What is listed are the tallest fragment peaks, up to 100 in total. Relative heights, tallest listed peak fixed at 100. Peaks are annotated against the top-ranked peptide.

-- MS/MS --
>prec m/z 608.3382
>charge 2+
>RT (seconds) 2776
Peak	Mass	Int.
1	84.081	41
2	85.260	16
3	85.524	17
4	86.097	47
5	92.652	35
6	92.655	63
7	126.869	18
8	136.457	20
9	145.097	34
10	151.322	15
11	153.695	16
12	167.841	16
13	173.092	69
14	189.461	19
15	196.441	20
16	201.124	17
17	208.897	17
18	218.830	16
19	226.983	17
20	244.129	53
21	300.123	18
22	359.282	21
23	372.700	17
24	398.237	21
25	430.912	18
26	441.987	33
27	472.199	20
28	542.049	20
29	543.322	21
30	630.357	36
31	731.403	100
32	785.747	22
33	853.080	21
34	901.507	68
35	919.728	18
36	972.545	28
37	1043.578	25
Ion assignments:
- y5, 543.322
- y6 +S, 630.357
- y7 +T, 731.403
- y9 +GI, 901.507
- y10 +A, 972.545
- y11 +A, 1043.578
- b2 +TA, 173.092
- b3 +A, 244.129
- a2, 145.097
- imm(L/I), 86.097
Best candidate: TAAAGITSGLPTR
Confidence: 99%
Theoretical neutral mass: 1214.6619 Da | Precursor mass error: -0.0 ppm | Share of listed intensity explained: 45% | Backbone bonds with an ion: 6 of 12 | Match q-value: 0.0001 | From protein: Apple domain-containing protein (LOC115576978, A0A671U255) | Protein positions: 255-267 | Organism: Sparus aurata | Residues whose order the peaks leave open: T1-A2, G5-I6, G9-R13

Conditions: Taxonomy: Sparus aurata. Sample conditions: material: skin mucus; treatment: hypoxia. Proteolysis: trypsin. The instrument in this experiment was Q Exactive.